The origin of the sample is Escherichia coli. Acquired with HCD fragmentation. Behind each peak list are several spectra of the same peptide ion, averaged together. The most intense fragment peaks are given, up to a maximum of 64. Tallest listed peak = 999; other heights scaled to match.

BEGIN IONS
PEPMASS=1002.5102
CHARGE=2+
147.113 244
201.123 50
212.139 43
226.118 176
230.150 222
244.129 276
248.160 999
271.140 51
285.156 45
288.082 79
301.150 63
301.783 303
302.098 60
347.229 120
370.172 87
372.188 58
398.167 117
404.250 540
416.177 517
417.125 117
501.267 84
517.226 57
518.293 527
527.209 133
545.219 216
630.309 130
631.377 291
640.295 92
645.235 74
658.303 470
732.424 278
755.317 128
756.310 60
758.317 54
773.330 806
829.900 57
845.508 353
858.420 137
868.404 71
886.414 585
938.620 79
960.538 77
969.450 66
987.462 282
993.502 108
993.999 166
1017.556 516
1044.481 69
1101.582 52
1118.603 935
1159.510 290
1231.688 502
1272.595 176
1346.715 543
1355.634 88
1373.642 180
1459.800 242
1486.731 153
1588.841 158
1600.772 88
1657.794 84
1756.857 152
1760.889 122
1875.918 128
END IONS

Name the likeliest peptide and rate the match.
KDGDELDITGDLTLNGVTK
Probability: 99%
Other candidates: n/a

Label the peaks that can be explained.
147.113 y1, 201.123 internal VT, 226.118 b2-H2O, 230.150 y2-H2O, 244.129 b2, 248.160 y2, 271.140 internal NGV, 285.156 internal LNG, 288.082 internal DGD, 301.150 b3, 302.098 internal GDE, 347.229 y3, 372.188 internal NGVT, 398.167 b4-H2O, 404.250 y4, 416.177 b4, 417.125 internal DGDE, 501.267 y5-NH3, 517.226 a5, 518.293 y5, 527.209 b5-H2O, 545.219 b5, 630.309 a6, 631.377 y6, 640.295 b6-H2O, 658.303 b6, 732.424 y7, 755.317 b7-H2O, 756.310 b7-NH3, 773.330 b7, 845.508 y8, 858.420 a8, 868.404 b8-H2O, 886.414 b8, 960.538 y9, 969.450 b9-H2O, 987.462 b9, 993.502 prec-H2O++, 993.999 prec-NH3++, 1017.556 y10, 1044.481 b10, 1101.582 y11-NH3, 1118.603 y11, 1159.510 b11, 1231.688 y12, 1272.595 b12, 1346.715 y13, 1355.634 b13-H2O, 1373.642 b13, 1459.800 y14, 1486.731 b14, 1588.841 y15, 1600.772 b15, 1657.794 b16, 1756.857 b17, 1760.889 y17, 1875.918 y18

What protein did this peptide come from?
Protein YceI (yceI, P0A8X2), residues 114 to 132.

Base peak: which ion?
You are looking at y2 at m/z 248.160, which corresponds to the last 2 residues (TK), charge 1+.

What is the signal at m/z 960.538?
Ion: y9. m/z: 960.538. Corresponds to the last 9 residues (DLTLNGVTK), charge 1+.

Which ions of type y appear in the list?
y1, y2, y3, y4, y5, y6, y7, y8, y9, y10, y11, y12, y13, y14, y15, y17 and y18.